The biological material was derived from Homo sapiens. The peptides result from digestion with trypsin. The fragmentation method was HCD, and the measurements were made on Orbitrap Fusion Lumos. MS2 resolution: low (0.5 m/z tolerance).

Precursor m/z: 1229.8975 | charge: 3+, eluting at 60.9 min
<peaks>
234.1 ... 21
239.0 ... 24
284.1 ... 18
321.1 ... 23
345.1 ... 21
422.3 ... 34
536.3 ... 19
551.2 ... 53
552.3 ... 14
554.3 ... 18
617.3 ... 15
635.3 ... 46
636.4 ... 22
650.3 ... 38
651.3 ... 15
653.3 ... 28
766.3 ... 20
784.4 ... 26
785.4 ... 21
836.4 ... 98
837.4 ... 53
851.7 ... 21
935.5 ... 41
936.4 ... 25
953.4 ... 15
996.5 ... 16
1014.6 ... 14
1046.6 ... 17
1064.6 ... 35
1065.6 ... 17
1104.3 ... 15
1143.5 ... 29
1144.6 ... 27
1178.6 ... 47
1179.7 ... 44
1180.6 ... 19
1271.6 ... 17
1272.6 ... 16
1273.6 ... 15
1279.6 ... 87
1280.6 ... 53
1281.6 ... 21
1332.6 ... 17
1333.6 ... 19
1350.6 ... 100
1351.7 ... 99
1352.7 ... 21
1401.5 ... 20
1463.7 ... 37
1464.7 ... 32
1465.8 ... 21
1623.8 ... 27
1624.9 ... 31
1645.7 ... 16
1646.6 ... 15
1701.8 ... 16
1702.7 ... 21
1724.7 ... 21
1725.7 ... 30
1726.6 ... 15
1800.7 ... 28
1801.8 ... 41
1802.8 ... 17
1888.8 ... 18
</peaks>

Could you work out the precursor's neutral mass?
The calculation (m/z − 1.00728) × 3 returns 3686.671 Da.

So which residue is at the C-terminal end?
The residue is lysine (K).

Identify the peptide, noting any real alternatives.
THTLTVMTEEQEDEGVYTC(cam)IATNEVGEVETSSK
Certainty: probable, 90%
Competing matches: none in contention

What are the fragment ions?
mz,ion
234.1,y2
321.1,y3
422.3,y4
551.2,y5
650.3,y6
836.4,y8
935.5,y9
1064.6,y10
1178.6,y11
1279.6,y12
1350.6,y13
1463.7,y14
1623.8,y15
1724.7,y16
1725.7,y31^2+
239.0,b2
554.3,b5
653.3,b6
784.4,b7
1014.6,b9
1143.5,b10
1271.6,b11
1701.8,b15
851.7,b15^2+
1800.7,b16
1046.6,y10-18
1332.6,y13-18
1333.6,y13-17
536.3,b5-18
635.3,b6-18
766.3,b7-18
996.5,b9-18
1624.9,b29-18^2+
552.3,y5 13C
636.4,b6-18 13C
651.3,y6 13C
837.4,y8 13C
936.4,y9 13C
1065.6,y10 13C
1179.7,y11 13C
1272.6,b11 13C
1280.6,y12 13C
1351.7,y13 13C
1464.7,y14 13C

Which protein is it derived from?
Titin (TTN, Q8WZ42), residues 31514 to 31546.

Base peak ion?
At m/z 1350.6: y13, corresponding to the last 13 residues (ATNEVGEVETSSK), charge 1+.

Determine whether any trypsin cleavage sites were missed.
Missed sites: 0.

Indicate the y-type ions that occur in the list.
y2, y3, y4, y5, y6, y8, y9, y10, y11, y12, y13, y14, y15, y16 and y31.